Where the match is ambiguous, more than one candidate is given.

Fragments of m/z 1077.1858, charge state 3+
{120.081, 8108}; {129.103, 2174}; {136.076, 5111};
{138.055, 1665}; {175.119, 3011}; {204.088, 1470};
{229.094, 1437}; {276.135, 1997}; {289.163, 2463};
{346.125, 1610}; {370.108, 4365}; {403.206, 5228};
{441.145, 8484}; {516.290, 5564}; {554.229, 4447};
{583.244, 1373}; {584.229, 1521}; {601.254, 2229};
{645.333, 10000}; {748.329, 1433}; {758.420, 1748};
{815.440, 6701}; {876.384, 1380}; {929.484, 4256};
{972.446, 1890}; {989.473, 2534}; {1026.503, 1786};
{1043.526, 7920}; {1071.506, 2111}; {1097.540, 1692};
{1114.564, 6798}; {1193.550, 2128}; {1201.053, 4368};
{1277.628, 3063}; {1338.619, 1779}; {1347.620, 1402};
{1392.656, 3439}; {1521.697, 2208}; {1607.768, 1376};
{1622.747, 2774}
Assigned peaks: [(175.12, "y1 +R"), (289.16, "y2 +N"), (403.21, "y3 +N"), (516.29, "y4 +L"), (645.33, "y5 +E"), (758.42, "y6 +I"), (815.44, "y7 +G"), (929.48, "y8 +N"), (1043.53, "y9 +N"), (1114.56, "y10 +A"), (1277.63, "y11 +Y"), (1392.66, "y12 +D"), (1521.70, "y13 +E"), (1622.75, "y14 +T"), (601.25, "b6"), (748.33, "b7 +F"), (876.38, "b8 +Q"), (989.47, "b9 +L"), (1347.62, "b12 +TEQ"), (1607.77, "b14 +FL"), (1026.50, "y9-NH3"), (1097.54, "y10-NH3"), (583.24, "b6-H2O"), (584.23, "b6-NH3"), (972.45, "b9-NH3"), (1071.51, "precursor-NH3(3+)"), (229.09, "internal NN"), (276.14, "internal FQ"), (346.13, "internal TED"), (120.08, "imm F"), (136.08, "imm Y")]
First choice: GENNSVFQLTEQFLTEDYANNGIELNNR [almost certain]
Mods: none
Elemental formula: C138H209N39O51
Theoretical neutral mass: 3228.4960 Da
Precursor mass error: +12.3 ppm
Matched intensity: 77%
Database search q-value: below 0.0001
Order not shown by the fragments: G1-V6, T10-Q12, F13-L14

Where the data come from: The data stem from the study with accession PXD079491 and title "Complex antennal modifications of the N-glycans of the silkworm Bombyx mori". The sample is from Bombyx mori. Sample conditions: extract: HILIC glycopeptide enrichment, trypsin in-solution digest. The proteins underwent trypsin digestion. These are HCD spectra acquired on Q Exactive HF.